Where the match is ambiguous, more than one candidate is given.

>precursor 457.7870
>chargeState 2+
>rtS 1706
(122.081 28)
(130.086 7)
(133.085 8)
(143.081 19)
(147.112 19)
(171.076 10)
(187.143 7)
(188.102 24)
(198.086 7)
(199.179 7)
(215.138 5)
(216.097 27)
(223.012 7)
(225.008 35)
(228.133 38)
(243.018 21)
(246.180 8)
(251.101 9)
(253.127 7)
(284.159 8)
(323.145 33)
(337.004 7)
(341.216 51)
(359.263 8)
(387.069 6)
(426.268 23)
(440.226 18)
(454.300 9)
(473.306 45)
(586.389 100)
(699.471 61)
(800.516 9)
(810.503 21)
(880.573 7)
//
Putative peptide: NTLLNLVK
Estimated confidence: 0.99
PTMs: none | Elemental formula: C41H75N11O12 | Monoisotopic mass: 913.5597 Da | Precursor error: -0.2 ppm | Observed mass: 913.559 Da | Order taken from the database: none
Fragment annotation: 130.086: y1-NH3, 147.112: y1, 187.143: internal TL-CO, 188.102: a2, 198.086: b2-H2O, 215.138: internal TL, 216.097: b2, 228.133: internal LN, 246.180: y2, 341.216: internal LLN, 359.263: y3, 454.300: internal LLNL, 473.306: y4, 586.389: y5, 699.471: y6, 800.516: y7

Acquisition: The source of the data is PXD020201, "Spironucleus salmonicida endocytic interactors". Taxonomy: Spironucleus salmonicida. Conditions of this sample: extract: native anti-HA co-immunoprecipitation eluate. The protease used was trypsin. The spectra were recorded on Orbitrap Fusion Lumos.